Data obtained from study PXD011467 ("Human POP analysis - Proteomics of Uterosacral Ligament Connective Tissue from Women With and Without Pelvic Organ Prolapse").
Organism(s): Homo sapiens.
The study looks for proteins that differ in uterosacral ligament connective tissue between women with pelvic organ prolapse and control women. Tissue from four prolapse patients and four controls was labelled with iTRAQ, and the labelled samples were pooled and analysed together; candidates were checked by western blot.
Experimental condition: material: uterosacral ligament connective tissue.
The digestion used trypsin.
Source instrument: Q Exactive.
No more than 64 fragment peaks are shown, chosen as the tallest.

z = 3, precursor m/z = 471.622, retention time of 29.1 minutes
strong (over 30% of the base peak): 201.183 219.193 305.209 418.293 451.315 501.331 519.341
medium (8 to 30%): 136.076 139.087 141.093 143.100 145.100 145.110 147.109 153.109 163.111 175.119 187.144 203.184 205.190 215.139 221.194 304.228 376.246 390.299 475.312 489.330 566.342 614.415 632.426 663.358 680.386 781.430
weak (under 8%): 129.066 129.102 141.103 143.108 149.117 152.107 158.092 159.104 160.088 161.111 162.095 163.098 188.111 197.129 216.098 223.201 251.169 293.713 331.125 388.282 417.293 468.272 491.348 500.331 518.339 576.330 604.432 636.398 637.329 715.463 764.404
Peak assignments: 451.315 [y1 +K[iTRAQ8plex]]; 566.342 [y2 +D]; 680.386 [y3 +N]; 781.430 [y4 +T]; 418.293 [b1 +[iTRAQ8plex]-I]; 519.341 [b2 +T]; 632.426 [b3 +I]; 663.358 [y3-NH3]; 764.404 [y4-NH3]; 501.331 [b2-H2O]; 614.415 [b3-H2O]; 715.463 [b4-H2O]; 390.299 [a1]; 491.348 [a2]; 604.432 [a3]; 187.144 [int TI-CO]; 197.129 [int TI-H2O]; 215.139 [int TI]; 216.098 [int TN]; 331.125 [int TND]; 305.209 [intact tag]
Ranked matches:
1. [iTRAQ8plex]-ITITNDK[iTRAQ8plex] (65%)
2. [iTRAQ8plex]-ITLTNDK[iTRAQ8plex] (30%)
Mass alone cannot separate the I and L versions.